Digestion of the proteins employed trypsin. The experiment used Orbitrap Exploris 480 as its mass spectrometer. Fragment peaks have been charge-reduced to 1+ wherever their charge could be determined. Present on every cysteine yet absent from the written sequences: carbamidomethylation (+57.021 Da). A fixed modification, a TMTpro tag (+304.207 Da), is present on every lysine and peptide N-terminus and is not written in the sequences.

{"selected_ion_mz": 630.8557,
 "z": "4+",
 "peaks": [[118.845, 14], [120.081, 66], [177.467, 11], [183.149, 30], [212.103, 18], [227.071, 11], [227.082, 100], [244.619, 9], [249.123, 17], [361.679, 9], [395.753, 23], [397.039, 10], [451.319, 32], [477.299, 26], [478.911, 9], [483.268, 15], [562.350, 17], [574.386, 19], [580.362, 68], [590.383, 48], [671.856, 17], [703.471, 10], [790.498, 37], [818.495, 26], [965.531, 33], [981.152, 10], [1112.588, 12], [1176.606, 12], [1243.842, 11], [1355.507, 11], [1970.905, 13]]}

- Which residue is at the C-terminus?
  K, lysine.

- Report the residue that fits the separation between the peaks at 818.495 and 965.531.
  The interval measures 147.036 and matches methionine (M) with oxidation, residue mass 147.035.

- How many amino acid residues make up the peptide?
  16 amino acid residues.

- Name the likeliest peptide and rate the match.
  ATILDM(ox)FQTFIEPLEK 99%

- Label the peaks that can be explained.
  [(580.362, "y2"), (120.081, "immonium F"), (590.383, "b3"), (790.498, "y4"), (965.531, "b6"), (451.319, "y1"), (477.299, "b2"), (818.495, "b5"), (395.753, "y4++"), (562.350, "y2-H2O"), (249.123, "int. TF"), (1112.588, "b7"), (703.471, "b4")]

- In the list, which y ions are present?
  y1, y2 and y4.

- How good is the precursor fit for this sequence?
  Computed m/z 630.8533, giving +3.7 ppm error.

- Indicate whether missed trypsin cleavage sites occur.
  Missed sites: 0.